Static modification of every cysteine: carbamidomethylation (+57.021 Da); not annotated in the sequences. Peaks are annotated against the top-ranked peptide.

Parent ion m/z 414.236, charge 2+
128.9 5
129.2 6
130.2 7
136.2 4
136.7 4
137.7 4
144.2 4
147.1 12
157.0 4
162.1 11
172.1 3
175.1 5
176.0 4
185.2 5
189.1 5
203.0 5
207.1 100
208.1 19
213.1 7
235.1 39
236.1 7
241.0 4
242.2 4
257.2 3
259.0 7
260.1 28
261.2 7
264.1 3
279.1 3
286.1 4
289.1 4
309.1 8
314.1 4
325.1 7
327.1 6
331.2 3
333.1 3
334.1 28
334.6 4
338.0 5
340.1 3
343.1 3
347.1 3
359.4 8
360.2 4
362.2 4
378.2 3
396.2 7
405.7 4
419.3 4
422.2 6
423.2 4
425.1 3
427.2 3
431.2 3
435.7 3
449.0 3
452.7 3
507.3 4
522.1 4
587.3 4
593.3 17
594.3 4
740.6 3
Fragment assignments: {"147.1": "y1", "260.1": "y2", "359.4": "y3", "593.3": "y5", "235.1": "b2", "242.2": "y2-H2O", "207.1": "a2", "594.3": "y5 iso1"}
Match: YAFSVLK (35%); alternatively AYYAVLK (15%); alternatively FSVAYLK (10%); alternatively something else (40%)
Observed mass: 826.457 Da

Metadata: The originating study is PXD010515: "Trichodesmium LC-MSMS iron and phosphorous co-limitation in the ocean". Species of origin: Trichodesmium erythraeum IMS101. Experimental condition: strain: IMS101. Proteolytic enzyme: trypsin. Recorded on Orbitrap Fusion. MS2 resolution: low (0.5 m/z tolerance).